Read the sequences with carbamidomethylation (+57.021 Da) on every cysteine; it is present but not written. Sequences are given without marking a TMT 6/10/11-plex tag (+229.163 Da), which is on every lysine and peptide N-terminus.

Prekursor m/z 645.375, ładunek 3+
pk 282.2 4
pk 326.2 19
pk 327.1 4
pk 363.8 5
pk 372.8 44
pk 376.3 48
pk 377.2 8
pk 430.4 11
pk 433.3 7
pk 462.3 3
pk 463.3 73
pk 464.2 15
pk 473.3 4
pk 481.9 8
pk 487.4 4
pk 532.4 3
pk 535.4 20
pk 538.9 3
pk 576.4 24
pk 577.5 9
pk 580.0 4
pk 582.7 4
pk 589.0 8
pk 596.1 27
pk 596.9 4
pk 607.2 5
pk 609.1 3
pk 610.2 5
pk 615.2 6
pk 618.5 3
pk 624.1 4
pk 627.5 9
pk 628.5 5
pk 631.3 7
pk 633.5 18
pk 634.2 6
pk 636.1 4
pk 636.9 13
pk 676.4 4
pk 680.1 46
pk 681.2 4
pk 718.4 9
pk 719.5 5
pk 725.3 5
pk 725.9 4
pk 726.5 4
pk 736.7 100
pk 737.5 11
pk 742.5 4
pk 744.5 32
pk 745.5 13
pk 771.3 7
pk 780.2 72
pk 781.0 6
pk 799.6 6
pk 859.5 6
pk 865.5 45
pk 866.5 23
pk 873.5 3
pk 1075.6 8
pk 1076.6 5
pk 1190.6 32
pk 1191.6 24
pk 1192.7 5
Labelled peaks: y1 (376.3), y2 (463.3), y3 (576.4), y5 (744.5), y5^2 (372.8), y6 (859.5), y6^2 (430.4), y8^2 (535.4), y9^2 (609.1), b4 (718.4), b5 (865.5), b6^2 (481.9), b7 (1075.6), b8 (1190.6), b8^2 (596.1), b10^2 (680.1), b11^2 (736.7), b12^2 (780.2), y5-H2O (726.5), a2 (462.3), y1 iso1 (377.2), y2 iso1 (464.2), y3 iso1 (577.5), b4 iso1 (719.5), y5 iso1 (745.5), b5 iso1 (866.5), b7 iso1 (1076.6), b8 iso1 (1191.6)
Best candidate: LM[+15.9949]VEFPLDPALSK
Estimated confidence: 0.99
Mods: oxidation on M2; Theoretical neutral mass: 1933.1000 Da; Bonds covered: 8 of 12; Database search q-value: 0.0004; Species: Homo sapiens; Order not shown by the fragments: L1-E4, P9-A10

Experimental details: The sample originates from Homo sapiens. Experimental condition: fraction: 17. Digestion protease: trypsin. Instrument used: Orbitrap Fusion Lumos. Fragmentation used: CID. MS2 resolution: low (0.5 m/z tolerance).